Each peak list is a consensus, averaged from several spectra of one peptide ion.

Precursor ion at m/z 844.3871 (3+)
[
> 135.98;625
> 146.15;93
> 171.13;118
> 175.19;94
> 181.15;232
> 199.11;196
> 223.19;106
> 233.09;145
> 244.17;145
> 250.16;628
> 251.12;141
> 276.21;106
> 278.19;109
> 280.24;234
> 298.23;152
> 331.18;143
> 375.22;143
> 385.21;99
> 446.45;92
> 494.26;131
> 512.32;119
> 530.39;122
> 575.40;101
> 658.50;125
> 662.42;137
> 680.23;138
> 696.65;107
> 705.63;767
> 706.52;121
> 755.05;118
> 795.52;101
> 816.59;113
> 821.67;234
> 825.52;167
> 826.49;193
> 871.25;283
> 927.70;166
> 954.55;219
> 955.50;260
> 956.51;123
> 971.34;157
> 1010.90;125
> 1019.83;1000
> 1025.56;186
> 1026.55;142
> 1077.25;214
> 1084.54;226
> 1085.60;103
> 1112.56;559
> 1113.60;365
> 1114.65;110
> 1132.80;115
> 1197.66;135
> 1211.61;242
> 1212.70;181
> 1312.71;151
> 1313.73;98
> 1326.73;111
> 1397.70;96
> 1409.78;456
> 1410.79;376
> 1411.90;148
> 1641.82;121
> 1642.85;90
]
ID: YSQDPSLVDEAELEC(cam)HQNLQR
Conf.: 99%
Other possibilities: nothing close
Modified residues: carbamidomethylation on C15
Chemical formula: C105H163N31O40S
Calculated monoisotopic mass: 2530.1394 Da
Cleavages seen: 15 of 20
Identified fragments:
175.19 → y1
530.39 → y4
658.50 → y5
795.52 → y6
955.50 → y7
1084.54 → y8
1197.66 → y9
1326.73 → y10
1397.70 → y11
1641.82 → y13
821.67 → y13++
871.25 → y14++
927.70 → y15++
971.34 → y16++
1019.83 → y17++
680.23 → y17+++
1077.25 → y18++
494.26 → b4
512.32 → y4-H2O
233.09 → b2-H2O
223.19 → a2
135.98 → immonium Y
956.51 → y7 M+1
1085.60 → y8 M+1
1642.85 → y13 M+1

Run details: The sample material stems from Zea mays. Fragmentation: HCD. Expect fragment mass errors of up to 0.5 m/z.